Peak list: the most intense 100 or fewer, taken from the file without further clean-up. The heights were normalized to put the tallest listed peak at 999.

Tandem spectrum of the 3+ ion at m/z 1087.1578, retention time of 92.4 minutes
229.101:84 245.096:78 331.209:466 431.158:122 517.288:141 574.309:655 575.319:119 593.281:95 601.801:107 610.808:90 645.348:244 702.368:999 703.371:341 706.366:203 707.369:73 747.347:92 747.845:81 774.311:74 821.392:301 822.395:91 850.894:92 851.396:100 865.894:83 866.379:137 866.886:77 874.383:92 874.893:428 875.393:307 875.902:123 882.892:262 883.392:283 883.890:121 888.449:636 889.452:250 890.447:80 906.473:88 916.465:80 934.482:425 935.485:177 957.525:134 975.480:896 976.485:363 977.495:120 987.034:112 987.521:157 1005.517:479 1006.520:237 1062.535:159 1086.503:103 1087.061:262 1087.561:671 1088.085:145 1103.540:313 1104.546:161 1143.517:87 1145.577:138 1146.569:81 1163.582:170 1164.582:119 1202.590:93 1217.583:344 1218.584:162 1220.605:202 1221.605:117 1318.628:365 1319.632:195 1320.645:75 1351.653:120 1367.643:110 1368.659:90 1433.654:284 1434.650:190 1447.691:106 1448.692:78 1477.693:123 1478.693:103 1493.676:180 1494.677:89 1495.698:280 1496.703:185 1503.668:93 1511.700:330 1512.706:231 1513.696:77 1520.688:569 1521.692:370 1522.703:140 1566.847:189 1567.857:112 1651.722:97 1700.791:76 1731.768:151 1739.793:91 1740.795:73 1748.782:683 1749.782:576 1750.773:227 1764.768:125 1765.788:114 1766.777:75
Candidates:
1. TPWAHLDIAGTGM[+15.9949]GSPMSDTNQSWGAGWGVR - confident, 99%
Modified residues: oxidation on M13 | Formula: C141H207N41O45S2 | Calculated monoisotopic mass: 3258.4611 Da | Explained intensity: 76% | Bond coverage: 23 of 30 | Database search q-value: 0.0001 | Source protein: Probable cytosol aminopeptidase (pepA, A0ABX6EDY8) | Location: 474-504 | Stretches of unproven order: T1-H5, G14-S15, G29-R31
Assignments:
| m/z | ion |
|---|---|
| 702.368 | y7 |
| 975.480 | y9 |
| 1748.782 | y16 |
| 574.309 | y5 |
| 888.449 | y8 |
| 1749.782 | y16 13C |
| 1520.688 | y14 |
| 1005.517 | b9 |
| 331.209 | y3 |
| 874.893 | y16(2+) |
| 934.482 | b8 |
| 1521.692 | y14 13C |
| 1318.628 | y12 |
| 976.485 | y9 13C |
| 1217.583 | y11 |
| 703.371 | y7 13C |
| 1511.700 | b15 |
| 1103.540 | y10 |
| 875.393 | y16(2+) 13C |
| 821.392 | b7 |
| 1433.654 | y13 |
| 889.452 | y8 13C |
| 645.348 | y6 |
| 1006.520 | b9 13C |
| 1512.706 | b15 13C |
| 1750.773 | y16 13C2 |
| 706.366 | b6 |
| 1220.605 | b12 |
| 1319.632 | y12 13C |
| 1434.650 | y13 13C |
| 935.485 | b8 13C |
| 1163.582 | b11 |
| 1218.584 | y11 13C |
| 1104.546 | y10 13C |
| 1062.535 | b10 |
| 1731.768 | y16-NH3 |
| 517.288 | y4 |
| 1522.703 | y14 13C2 |
| 1145.577 | b11-H2O |
| 866.379 | y16-NH3(2+) |
| 875.902 | y16(2+) 13C2 |
| 431.158 | int PMSD |
| 977.495 | y9 13C2 |
| 1164.582 | b11 13C |
| 1221.605 | b12 13C |
| 1367.643 | b13 |
| 601.801 | b12-H2O(2+) |
| 1447.691 | b15-CH4SO |
| 1651.722 | y15 |
| 593.281 | b5 |
| 1202.590 | b12-H2O |
| 1503.668 | y14-NH3 |
| 747.347 | b15-H2O(2+) |
| 822.395 | b7 13C |
| 1739.793 | b17 |
| 610.808 | b12(2+) |
| 229.101 | int PM |
| 865.894 | y16-H2O(2+) |
| 747.845 | b15-H2O(2+) 13C |
| 916.465 | b8-H2O |
| 1448.692 | b15-CH4SO 13C |
| 866.886 | y16-NH3(2+) 13C |
| 1320.645 | y12 13C2 |
| 1740.795 | b17 13C |
| 707.369 | b6 13C |

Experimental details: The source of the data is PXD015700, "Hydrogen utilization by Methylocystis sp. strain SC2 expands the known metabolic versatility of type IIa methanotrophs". Material from Methylocystis hydrogenophila was analysed. Sample details: strain: SC2; material: cells. Digest: trypsin. Tandem mass spectra were obtained on Q Exactive.